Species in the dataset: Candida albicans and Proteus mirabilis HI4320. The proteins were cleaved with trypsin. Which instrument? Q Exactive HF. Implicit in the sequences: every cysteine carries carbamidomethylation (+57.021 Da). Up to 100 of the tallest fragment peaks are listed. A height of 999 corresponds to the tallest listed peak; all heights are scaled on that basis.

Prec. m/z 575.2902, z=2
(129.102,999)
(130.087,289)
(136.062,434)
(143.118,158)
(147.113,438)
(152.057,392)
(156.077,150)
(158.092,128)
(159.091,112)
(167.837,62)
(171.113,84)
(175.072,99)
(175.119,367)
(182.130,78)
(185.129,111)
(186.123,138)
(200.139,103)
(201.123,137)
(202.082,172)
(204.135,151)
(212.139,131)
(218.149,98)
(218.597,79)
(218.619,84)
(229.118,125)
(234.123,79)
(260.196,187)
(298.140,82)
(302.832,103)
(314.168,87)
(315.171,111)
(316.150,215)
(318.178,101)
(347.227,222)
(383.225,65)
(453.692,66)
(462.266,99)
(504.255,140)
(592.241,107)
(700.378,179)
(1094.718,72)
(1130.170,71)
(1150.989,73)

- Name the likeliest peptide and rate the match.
  SSM[+15.9949]KPVWNGK [confident]

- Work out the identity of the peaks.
  y1 147.11; y2 204.14; y3 318.18; y4 504.26; y6 700.38; b2 175.07; y1-H2O 129.10; y1-NH3 130.09; y2-H2O 186.12; W immonium 159.09

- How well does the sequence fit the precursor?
  The mass error is +0.9 ppm, as the calculated m/z is 575.2897.

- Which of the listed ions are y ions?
  y1, y2, y3, y4 and y6.

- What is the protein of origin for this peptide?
  Acetyltransferase component of pyruvate dehydrogenase complex (aceF, B4F0Y7, Proteus mirabilis), residues 569 to 578.